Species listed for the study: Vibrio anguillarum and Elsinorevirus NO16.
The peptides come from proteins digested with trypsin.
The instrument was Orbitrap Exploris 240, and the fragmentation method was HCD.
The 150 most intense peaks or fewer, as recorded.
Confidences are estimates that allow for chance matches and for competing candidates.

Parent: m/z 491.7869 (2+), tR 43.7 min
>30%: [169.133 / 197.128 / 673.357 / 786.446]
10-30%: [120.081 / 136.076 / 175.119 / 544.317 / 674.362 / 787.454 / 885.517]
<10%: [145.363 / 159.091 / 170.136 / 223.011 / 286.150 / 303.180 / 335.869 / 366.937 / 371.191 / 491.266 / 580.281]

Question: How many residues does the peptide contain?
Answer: Peptide length = 8 residues.

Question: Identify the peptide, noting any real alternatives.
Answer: PVIEQIQR
Assignment confidence: almost certain
Alternative assignments: -

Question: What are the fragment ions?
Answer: y1 175.119, y2 303.180, y4 544.317, y5 673.357, y6 786.446, y7 885.517, b2 197.128, y2-NH3 286.150, a2 169.133, int IEQ 371.191, a2 13C 170.136, y5 13C 674.362, y6 13C 787.454

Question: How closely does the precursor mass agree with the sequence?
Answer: Calculated m/z: 491.7876; error: -1.5 ppm.

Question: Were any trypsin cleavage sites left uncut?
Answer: No, none.

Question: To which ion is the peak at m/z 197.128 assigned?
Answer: The ion observed at m/z 197.128 is b2. It represents the first 2 residues (PV), charge 1+.